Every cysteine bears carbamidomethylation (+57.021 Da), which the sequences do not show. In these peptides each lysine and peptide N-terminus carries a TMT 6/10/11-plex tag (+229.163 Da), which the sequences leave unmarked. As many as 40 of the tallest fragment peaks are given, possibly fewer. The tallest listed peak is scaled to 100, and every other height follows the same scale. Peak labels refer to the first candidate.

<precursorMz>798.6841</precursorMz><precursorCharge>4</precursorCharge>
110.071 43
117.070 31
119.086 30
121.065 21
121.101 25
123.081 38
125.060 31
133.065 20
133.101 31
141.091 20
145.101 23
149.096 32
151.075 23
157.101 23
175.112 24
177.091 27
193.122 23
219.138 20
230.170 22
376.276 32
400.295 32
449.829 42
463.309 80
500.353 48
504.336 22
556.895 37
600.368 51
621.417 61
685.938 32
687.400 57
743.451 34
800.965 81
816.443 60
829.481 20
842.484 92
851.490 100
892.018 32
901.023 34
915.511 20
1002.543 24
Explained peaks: 376.28 -> y1 +K | 463.31 -> y2 +S | 600.37 -> y3 +H | 687.40 -> y4 +S | 816.44 -> y5 +E | 915.51 -> y6 +V | 1002.54 -> y7 +S | 400.30 -> b3++ +KVL | 449.83 -> b4++ +V | 500.35 -> b5++ +T | 556.90 -> b6++ +I | 621.42 -> b7++ +E | 685.94 -> b8++ +E | 743.45 -> b9++ +D | 800.97 -> b10++ +D | 851.49 -> b11++ +T | 901.02 -> b12++ +V | 842.48 -> b11-H2O++ | 892.02 -> b12-H2O++ | 110.07 -> H immonium | 230.17 -> tag ion
What it could be:
1. KVLVTIEEDDTVMEESVESHSK | 0.99
Elemental formula: C129[13C]12H234N29[15N]3O48S
Monoisotopic mass: 3190.6888 Da
Precursor error: +5.8 ppm
Explained intensity: 68%
Bonds covered: 17 of 21
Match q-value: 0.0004
Organism: Mus musculus
Residues whose order the peaks leave open: K1-L3, M13-E15

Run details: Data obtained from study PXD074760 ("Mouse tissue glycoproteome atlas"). The sample comes from Mus musculus. Recorded for this sample: strain: C57BL/6N; material: small intestine; extract: glycopeptide enriched (ZIC-HILIC); sex: 5 male and 5 female mice plus pooled reference in one TMT set. Proteins were proteolysed with trypsin. The instrument in this experiment was Orbitrap Exploris 240; ions were fragmented by HCD.